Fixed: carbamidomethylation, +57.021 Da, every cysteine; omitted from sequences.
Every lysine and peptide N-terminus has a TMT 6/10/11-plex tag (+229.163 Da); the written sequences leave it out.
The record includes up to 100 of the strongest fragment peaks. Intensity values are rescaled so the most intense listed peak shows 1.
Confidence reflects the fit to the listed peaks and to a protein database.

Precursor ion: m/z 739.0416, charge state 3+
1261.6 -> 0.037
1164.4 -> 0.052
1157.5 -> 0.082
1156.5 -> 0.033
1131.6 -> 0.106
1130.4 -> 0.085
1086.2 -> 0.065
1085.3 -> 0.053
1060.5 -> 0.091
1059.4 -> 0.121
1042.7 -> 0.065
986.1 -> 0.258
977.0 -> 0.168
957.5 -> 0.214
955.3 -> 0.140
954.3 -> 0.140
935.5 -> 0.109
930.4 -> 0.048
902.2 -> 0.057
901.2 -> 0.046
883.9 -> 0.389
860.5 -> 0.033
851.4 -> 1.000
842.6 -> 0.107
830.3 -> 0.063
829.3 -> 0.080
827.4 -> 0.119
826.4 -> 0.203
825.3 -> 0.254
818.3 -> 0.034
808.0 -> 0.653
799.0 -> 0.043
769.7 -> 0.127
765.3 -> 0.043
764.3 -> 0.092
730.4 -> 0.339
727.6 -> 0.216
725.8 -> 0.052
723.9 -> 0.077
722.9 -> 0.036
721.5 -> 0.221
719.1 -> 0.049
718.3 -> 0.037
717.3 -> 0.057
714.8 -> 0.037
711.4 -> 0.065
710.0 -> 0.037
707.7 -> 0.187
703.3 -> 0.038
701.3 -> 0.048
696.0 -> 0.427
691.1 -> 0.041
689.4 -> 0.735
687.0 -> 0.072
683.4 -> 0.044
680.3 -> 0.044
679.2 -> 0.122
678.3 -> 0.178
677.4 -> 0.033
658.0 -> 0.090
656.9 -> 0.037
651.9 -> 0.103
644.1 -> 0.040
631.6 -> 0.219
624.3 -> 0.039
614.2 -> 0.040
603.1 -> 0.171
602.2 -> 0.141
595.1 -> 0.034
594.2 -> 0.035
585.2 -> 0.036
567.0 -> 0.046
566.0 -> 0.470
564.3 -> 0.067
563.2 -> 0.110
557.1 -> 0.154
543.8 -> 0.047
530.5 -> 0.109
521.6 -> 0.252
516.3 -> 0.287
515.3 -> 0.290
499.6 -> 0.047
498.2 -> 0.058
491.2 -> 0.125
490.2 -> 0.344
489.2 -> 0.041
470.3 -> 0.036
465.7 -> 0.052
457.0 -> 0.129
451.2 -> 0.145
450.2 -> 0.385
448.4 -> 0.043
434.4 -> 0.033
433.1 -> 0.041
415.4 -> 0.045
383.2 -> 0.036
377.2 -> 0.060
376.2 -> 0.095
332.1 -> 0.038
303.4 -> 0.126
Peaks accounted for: y(3) +FQR at 450.2 | y(4) +I at 563.2 | y(5) +D at 678.3 | y(6) +F at 825.3 | y(7) +E at 954.3 | y(8) +M at 1085.3 | y(9) +A at 1156.5 | b(2) +FI at 490.2 | b(4) +PN at 701.3 | b(5) +Q at 829.3 | b(6) +T at 930.4 | b(7) +E at 1059.4 | b(8) +A at 1130.4 | b(8)^2+ at 566.0 | b(9) +M at 1261.6 | b(9)^2+ at 631.6 | b(10)^2+ +E at 696.0 | b(11)^2+ +F at 769.7 | b(13)^2+ +DI at 883.9 | y(3)-NH3 at 433.1 | y(3) M+1 at 451.2 | b(2) M+1 at 491.2 | b(7) M+1 at 1060.5
Putative peptide: FIPNQTEAMEFDIFQR (confidence 99%)
Molecular formula: C98[13C]4H152N23[15N]O29S
Error: +2.1 ppm
Intensity explained: 30%
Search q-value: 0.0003

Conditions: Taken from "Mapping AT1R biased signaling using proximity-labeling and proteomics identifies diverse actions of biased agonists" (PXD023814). The sample originates from Homo sapiens. Conditions of this sample: material: cells (streptavidin-enriched proximity-labeled proteins); genotype: doxycycline-inducible AT1R-APEX overexpression; extract: biotin-streptavidin enrichment; method: TMT multiplexed labeling, Orbitrap. Protease: trypsin. Which fragmentation method? CID. Expect fragment mass errors of up to 0.5 m/z.